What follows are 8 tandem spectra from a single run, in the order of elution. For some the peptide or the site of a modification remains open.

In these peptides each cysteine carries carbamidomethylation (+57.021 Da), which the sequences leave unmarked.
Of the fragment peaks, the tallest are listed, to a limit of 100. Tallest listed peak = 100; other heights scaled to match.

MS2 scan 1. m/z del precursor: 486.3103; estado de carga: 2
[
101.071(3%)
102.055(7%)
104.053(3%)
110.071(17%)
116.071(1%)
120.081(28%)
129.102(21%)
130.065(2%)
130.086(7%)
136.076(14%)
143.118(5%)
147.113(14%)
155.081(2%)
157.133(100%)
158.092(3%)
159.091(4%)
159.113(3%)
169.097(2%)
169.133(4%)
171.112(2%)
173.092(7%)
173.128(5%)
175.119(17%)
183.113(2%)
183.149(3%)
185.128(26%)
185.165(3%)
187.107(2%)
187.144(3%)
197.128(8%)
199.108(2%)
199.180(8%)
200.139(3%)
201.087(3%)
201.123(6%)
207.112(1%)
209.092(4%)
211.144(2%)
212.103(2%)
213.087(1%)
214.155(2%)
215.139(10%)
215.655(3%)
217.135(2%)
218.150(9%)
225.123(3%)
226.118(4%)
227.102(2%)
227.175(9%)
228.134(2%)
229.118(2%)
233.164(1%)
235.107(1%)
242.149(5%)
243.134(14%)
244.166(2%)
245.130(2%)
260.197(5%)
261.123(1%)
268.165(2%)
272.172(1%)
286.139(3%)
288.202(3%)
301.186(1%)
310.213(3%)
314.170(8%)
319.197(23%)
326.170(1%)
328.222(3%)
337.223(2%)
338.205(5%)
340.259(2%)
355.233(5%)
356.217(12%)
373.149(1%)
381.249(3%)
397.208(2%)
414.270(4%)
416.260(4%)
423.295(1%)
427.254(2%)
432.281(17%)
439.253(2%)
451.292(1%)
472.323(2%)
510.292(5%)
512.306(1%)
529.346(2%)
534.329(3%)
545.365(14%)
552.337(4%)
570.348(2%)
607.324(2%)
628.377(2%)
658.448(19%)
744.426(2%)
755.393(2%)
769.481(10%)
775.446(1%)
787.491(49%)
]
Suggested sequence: ALELLATIK (prob. 0.90)
Formula: C45H82N10O13
Calculated monoisotopic mass: 970.6063 Da
Identified fragments: {"102.055": "Imm-E", "129.102": "y(1)-H2O+", "130.086": "y(1)-NH3+", "147.113": "y(1)+", "155.081": "int. AT-H2O", "157.133": "a(2)+", "173.092": "int. AT", "185.128": "b(2)+", "187.144": "int. TI-CO", "197.128": "int. TI-H2O", "199.180": "int. LL-CO", "215.139": "int. TI", "225.123": "int. LE-H2O", "227.175": "int. LL", "243.134": "int. LE", "260.197": "y(2)+", "314.170": "b(3)+", "338.205": "int. LEL-H2O", "356.217": "int. LEL", "414.270": "y(4)-H2O+", "427.254": "b(4)+", "432.281": "y(4)+", "545.365": "y(5)+", "658.448": "y(6)+", "769.481": "y(7)-H2O+", "787.491": "y(7)+"}

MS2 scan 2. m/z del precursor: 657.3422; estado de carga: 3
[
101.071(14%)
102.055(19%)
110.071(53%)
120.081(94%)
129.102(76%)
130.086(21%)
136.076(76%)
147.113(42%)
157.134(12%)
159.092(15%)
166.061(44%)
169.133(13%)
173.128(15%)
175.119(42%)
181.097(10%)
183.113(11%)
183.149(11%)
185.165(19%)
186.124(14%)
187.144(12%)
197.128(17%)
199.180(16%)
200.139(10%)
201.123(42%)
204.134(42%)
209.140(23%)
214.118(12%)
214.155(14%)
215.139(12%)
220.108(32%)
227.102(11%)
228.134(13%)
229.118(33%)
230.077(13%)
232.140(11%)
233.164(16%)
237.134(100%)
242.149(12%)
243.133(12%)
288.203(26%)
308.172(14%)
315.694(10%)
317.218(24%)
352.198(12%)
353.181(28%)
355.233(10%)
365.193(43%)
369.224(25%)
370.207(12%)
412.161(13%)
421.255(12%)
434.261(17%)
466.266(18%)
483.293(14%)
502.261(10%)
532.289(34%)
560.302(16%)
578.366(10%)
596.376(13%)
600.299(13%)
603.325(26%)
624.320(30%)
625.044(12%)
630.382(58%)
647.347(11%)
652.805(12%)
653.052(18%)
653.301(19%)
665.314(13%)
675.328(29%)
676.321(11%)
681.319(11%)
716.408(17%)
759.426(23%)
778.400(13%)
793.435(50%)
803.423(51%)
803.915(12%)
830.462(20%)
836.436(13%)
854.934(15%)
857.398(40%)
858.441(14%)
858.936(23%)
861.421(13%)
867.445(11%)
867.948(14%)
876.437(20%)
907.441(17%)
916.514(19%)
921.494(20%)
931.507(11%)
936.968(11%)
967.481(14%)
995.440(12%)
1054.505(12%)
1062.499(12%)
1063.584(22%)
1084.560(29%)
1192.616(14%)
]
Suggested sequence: no reliable match

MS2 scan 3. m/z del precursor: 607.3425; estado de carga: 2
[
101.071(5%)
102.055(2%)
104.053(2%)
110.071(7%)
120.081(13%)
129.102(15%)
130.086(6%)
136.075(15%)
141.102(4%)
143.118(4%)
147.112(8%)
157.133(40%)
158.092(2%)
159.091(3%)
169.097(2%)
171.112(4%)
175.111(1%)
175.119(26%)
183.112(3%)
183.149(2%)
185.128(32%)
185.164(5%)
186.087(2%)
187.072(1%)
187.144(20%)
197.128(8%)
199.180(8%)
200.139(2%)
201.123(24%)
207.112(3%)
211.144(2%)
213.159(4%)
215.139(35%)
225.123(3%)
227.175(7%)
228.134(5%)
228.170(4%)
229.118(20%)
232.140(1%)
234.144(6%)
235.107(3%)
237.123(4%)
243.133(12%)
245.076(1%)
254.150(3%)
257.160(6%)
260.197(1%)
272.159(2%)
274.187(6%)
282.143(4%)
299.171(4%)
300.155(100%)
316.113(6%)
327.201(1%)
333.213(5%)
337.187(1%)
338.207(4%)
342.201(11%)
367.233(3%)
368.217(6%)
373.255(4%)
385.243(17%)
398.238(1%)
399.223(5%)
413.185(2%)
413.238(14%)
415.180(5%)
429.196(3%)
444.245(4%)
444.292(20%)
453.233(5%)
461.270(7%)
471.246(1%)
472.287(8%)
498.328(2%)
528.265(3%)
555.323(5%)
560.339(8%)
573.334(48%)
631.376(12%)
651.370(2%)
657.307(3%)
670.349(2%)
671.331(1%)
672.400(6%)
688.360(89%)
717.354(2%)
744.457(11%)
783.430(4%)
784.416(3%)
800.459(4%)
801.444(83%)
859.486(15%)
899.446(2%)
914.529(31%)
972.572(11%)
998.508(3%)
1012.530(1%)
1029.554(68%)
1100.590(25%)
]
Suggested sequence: LADLLDEAVVR (prob. 0.99)
Formula: C53H92N14O18
Calculated monoisotopic mass: 1212.6714 Da
Identified fragments: {"102.055": "Imm-E", "143.118": "int. AV-CO", "157.133": "a(2)+", "158.092": "y(1)-NH3+", "171.112": "int. AV", "175.119": "y(1)+", "185.128": "b(2)+", "187.072": "int. AD", "199.180": "int. LL-CO", "201.123": "int. DL-CO", "227.175": "int. LL", "229.118": "int. DL", "245.076": "int. DE", "257.160": "y(2)-NH3+", "272.159": "a(3)+", "274.187": "y(2)+", "282.143": "b(3)-H2O+", "300.155": "b(3)+", "316.113": "int. DEA", "342.201": "int. DLL", "373.255": "y(3)+", "385.243": "a(4)+", "399.223": "int. EAVV", "413.238": "b(4)+", "415.180": "int. DEAV", "429.196": "int. LDEA", "444.292": "y(4)+", "471.246": "int. LLDE", "555.323": "y(5)-H2O+", "573.334": "y(5)+", "670.349": "y(6)-H2O+", "671.331": "y(6)-NH3+", "688.360": "y(6)+", "783.430": "y(7)-H2O+", "784.416": "y(7)-NH3+", "801.444": "y(7)+", "914.529": "y(8)+", "1012.530": "y(9)-NH3+", "1029.554": "y(9)+", "1100.590": "y(10)+"}

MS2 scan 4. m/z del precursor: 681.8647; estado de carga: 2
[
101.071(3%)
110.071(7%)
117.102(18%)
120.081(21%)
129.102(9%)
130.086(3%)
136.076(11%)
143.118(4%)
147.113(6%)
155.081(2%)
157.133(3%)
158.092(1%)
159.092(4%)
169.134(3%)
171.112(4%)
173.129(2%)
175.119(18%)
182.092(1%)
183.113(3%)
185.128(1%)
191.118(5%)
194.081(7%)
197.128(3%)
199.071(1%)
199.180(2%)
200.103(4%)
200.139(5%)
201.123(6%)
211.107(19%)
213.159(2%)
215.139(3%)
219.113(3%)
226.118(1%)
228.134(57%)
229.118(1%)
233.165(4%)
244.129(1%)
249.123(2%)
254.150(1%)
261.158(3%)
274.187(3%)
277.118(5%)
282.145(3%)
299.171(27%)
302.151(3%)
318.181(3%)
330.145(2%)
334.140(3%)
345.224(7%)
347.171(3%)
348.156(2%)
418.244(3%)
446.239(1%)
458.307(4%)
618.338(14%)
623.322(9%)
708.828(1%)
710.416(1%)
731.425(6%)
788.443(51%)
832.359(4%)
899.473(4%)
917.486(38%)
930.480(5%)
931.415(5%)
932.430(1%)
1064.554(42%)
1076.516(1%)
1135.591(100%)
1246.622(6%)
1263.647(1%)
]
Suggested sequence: VQAFEGVCIALR (prob. 0.98)
Formula: C60H99N17O17S
Calculated monoisotopic mass: 1361.7126 Da
Identified fragments: {"101.071": "Imm-Q", "120.081": "Imm-F", "157.133": "int. IA-CO", "158.092": "y(1)-NH3+", "175.119": "y(1)+", "185.128": "int. IA", "191.118": "int. AF-CO", "200.103": "int. QA", "200.139": "a(2)+", "211.107": "b(2)-NH3+", "219.113": "int. AF", "228.134": "b(2)+", "249.123": "int. FE-CO", "277.118": "int. FE", "282.145": "b(3)-NH3+", "299.171": "b(3)+", "330.145": "int. AFE-H2O", "334.140": "int. FEG", "347.171": "int. QAF", "348.156": "int. AFE", "418.244": "a(4)+", "446.239": "b(4)+", "623.322": "y(11)-H2O++", "731.425": "y(6)+", "788.443": "y(7)+", "899.473": "y(8)-H2O+", "917.486": "y(8)+", "1064.554": "y(9)+", "1135.591": "y(10)+", "1246.622": "y(11)-NH3+", "1263.647": "y(11)+"}

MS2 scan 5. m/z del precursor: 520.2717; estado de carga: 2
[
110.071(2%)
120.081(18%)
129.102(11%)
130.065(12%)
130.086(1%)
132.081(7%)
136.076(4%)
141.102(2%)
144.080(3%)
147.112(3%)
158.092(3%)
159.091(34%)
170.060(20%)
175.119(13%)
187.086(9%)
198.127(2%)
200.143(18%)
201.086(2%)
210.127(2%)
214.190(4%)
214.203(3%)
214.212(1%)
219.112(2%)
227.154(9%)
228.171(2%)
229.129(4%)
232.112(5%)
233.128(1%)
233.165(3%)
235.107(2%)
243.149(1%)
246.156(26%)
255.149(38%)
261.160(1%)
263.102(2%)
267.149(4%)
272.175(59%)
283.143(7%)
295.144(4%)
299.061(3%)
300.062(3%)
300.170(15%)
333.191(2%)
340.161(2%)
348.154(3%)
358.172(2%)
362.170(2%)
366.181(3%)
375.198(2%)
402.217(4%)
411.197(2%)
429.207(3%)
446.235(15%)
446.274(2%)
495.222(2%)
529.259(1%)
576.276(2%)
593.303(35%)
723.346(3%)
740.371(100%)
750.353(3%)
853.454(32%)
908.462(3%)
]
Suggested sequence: WLFFAEAR (prob. 0.99)
Formula: C52H70N12O11
Calculated monoisotopic mass: 1038.5287 Da
Identified fragments: {"120.081": "Imm-F", "158.092": "y(1)-NH3+", "159.091": "Imm-W", "175.119": "y(1)+", "201.086": "int. AE", "219.112": "int. FA", "229.129": "y(2)-NH3+", "233.165": "int. LF-CO", "246.156": "y(2)+", "261.160": "int. LF", "267.149": "int. FF-CO", "272.175": "a(2)+", "295.144": "int. FF", "300.170": "b(2)+", "348.154": "int. FAE", "358.172": "y(3)-NH3+", "366.181": "int. FFA", "375.198": "y(3)+", "429.207": "y(4)-NH3+", "446.235": "y(4)+", "495.222": "int. FFAE", "576.276": "y(5)-NH3+", "593.303": "y(5)+", "723.346": "y(6)-NH3+", "740.371": "y(6)+", "853.454": "y(7)+"}

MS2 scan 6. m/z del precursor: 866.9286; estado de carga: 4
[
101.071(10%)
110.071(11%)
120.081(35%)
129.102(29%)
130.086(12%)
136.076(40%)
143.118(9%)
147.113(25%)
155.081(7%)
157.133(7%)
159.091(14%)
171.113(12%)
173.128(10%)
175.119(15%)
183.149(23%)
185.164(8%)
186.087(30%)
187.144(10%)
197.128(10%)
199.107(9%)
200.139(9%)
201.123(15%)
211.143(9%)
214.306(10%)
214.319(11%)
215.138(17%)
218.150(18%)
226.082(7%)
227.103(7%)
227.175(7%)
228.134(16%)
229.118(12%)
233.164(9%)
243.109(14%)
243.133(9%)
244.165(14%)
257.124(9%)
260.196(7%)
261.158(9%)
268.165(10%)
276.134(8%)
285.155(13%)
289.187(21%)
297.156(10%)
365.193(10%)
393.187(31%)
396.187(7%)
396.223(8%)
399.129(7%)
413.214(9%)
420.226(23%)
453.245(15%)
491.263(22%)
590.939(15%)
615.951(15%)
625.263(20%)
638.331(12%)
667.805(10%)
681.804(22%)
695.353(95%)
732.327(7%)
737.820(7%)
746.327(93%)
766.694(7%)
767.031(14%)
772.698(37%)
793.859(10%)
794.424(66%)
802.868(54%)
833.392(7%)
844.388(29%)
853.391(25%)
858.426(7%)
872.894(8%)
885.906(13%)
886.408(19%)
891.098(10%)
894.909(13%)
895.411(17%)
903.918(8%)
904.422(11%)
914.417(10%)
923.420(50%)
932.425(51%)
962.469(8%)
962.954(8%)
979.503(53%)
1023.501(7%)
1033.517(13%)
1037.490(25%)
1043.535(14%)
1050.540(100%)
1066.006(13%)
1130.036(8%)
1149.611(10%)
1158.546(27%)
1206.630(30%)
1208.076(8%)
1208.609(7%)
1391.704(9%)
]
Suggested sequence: TPGHPEYGHTDGVEITTGPLGQGIANAVGFAMAAK (prob. 0.90)
Formula: C152H234N42O49S
Calculated monoisotopic mass: 3463.6831 Da
Identified fragments: {"101.071": "Imm-Q", "110.071": "Imm-H", "120.081": "Imm-F", "129.102": "y(1)-H2O+", "130.086": "y(1)-NH3+", "136.076": "Imm-Y", "147.113": "y(1)+", "171.113": "a(2)+", "199.107": "b(2)+", "200.139": "y(2)-H2O+", "201.123": "y(2)-NH3+", "218.150": "y(2)+", "228.134": "a(3)+", "243.109": "int. GQG", "257.124": "int. ANA", "268.165": "int. GPL", "276.134": "int. GFA", "285.155": "int. NAV", "289.187": "y(3)+", "365.193": "a(4)+", "393.187": "b(4)+", "396.223": "int. PLGQ", "420.226": "y(4)+", "453.245": "int. PLGQG", "491.263": "y(5)+", "625.263": "b(12)++", "638.331": "y(6)+", "695.353": "y(7)+", "794.424": "y(8)+", "891.098": "b(27)+++", "962.469": "y(10)-NH3+", "979.503": "y(10)+", "1033.517": "y(11)-NH3+", "1050.540": "y(11)+", "1208.076": "b(24)++"}

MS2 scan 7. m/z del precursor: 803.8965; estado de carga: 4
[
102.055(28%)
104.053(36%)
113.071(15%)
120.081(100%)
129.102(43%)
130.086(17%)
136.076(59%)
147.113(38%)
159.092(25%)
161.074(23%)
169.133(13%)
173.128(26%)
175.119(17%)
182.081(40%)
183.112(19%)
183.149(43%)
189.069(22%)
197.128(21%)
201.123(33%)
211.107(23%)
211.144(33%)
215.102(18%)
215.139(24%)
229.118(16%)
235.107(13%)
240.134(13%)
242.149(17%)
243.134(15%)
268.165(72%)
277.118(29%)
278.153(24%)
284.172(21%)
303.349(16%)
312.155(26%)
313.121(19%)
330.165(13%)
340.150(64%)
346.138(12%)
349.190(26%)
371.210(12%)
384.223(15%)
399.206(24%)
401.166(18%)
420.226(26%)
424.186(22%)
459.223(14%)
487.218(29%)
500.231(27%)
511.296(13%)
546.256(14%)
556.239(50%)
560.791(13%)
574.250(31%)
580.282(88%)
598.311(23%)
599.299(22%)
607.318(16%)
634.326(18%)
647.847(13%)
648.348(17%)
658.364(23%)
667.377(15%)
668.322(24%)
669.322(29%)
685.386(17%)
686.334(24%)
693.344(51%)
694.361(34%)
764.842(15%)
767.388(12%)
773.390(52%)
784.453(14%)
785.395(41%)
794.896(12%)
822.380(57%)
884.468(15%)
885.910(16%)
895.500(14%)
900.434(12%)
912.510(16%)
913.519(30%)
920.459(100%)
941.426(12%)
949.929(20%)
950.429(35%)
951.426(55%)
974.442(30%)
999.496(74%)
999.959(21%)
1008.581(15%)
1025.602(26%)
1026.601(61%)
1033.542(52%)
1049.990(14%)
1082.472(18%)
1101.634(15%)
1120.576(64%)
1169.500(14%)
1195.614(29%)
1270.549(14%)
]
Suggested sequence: no reliable match

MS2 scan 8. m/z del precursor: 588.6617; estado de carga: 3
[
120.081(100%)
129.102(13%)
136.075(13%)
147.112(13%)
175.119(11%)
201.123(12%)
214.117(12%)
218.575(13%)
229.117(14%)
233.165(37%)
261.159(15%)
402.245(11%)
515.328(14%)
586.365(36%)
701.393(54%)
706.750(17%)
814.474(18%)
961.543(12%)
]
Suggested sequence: no reliable match

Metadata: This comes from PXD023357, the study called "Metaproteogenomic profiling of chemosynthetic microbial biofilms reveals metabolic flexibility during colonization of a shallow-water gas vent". Recorded for this sample: organism: microbial mat metagenome (Epsilon- and Gammaproteobacteria); material: filamentous microbial biofilm; setting: shallow-water marine gas vent, about 3 m depth; extract: total protein, Laemmli buffer and urea, in-gel trypsin digest; method: label-free nanoLC-MS/MS, C18, Q Exactive HF, data-dependent acquisition. The digesting enzyme was trypsin.